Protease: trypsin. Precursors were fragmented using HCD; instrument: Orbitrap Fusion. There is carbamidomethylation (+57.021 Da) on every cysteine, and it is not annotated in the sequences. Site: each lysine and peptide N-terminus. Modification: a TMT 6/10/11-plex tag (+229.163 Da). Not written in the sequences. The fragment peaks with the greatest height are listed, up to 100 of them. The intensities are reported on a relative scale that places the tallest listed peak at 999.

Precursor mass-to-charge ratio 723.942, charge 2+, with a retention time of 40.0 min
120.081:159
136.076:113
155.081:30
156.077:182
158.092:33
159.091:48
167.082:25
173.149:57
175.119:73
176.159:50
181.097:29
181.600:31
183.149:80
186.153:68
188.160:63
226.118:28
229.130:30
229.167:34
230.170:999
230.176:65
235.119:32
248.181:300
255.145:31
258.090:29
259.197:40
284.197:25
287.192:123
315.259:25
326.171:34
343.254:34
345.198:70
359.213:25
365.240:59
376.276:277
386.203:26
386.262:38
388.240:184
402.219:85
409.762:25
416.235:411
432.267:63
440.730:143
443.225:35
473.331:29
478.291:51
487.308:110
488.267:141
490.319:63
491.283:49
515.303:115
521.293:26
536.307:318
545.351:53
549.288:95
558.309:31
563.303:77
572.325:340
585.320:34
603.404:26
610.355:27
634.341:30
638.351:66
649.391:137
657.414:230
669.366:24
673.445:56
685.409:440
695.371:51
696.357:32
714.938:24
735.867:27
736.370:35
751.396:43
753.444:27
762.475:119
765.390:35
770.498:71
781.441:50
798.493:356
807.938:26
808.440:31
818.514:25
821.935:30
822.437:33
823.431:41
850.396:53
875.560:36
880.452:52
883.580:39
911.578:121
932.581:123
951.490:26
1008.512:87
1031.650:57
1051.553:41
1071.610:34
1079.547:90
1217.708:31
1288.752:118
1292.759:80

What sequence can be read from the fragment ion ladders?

Precursor m/z 723.942 at 2+ works out to 1445.869 Da neutral mass.

y ions in order from the C-terminus, measured from water plus a proton (19.018):
y1 376.276: +357.258 = K(+229.16)
y2 536.307: +160.031 = C(+57.02)
y3 649.391: +113.084 = L/I
y4 762.475: +113.084 = L/I
y5 875.560: +113.085 = L/I
y6 932.581: +57.021 = G
y7 1031.650: +99.069 = V
The last y ion falls 415.23 short of MH+, which corresponds to possibly W, or A + D, or E + G, after taking off the terminal +229.16 (order not shown)

From the N-terminus, the b series, with one proton (1.007) as its origin:
b1 287.192: +286.185 = G with the terminal +229.16
b2 416.235: +129.043 = E
b3 515.303: +99.068 = V
b4 572.325: +57.022 = G
b5 685.409: +113.084 = L/I
b6 798.493: +113.084 = L/I
b7 911.578: +113.085 = L/I
b8 1071.610: +160.032 = C(+57.02)
What is left from the last b ion to MH+ less water: 357.26 = K(+229.16)

The matching peptide is GEVGLLICK; 1445.868 Da is its calculated mass. Note that the steps do not separate L from I.

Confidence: very high
Labelled peaks:
mz,ion
230.170,whole tag
685.409,b5
416.235,b2
798.493,b6
572.325,b4
536.307,y2
376.276,y1
657.414,a5
388.240,a2
649.391,y3
287.192,b1
932.581,y6
911.578,b7
762.475,y4
515.303,b3
487.308,a3
770.498,a6
1031.650,y7
259.197,a1
883.580,a7
875.560,y5
1071.610,b8
284.197,internal GLL
714.938,parent-H2O++